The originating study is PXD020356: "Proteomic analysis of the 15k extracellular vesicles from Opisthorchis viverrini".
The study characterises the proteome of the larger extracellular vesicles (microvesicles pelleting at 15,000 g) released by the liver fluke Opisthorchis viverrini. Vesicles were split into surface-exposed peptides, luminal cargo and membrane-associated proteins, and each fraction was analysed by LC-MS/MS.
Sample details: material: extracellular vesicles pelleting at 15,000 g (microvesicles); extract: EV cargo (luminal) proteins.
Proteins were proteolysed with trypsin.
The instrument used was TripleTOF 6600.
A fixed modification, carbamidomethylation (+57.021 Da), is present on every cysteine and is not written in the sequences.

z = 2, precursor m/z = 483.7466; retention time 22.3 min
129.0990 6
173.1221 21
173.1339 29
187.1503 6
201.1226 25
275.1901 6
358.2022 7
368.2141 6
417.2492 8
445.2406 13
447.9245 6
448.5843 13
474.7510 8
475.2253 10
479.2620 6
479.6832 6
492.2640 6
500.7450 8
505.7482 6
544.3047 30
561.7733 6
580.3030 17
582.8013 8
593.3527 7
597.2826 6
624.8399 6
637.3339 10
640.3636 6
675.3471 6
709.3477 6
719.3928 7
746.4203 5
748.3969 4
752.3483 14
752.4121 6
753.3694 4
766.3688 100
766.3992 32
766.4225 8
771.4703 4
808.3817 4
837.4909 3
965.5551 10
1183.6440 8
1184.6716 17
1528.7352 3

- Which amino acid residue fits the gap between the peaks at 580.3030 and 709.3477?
  Observed difference: 129.0447. Matching residue: glutamate (E). Residue mass: 129.0426.

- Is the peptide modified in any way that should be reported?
  No modification to report.

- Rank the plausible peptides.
  SLGEYLER
Posterior probability: 98%

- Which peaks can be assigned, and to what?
  580.3030 → y4
709.3477 → y5
766.3688 → y6
201.1226 → b2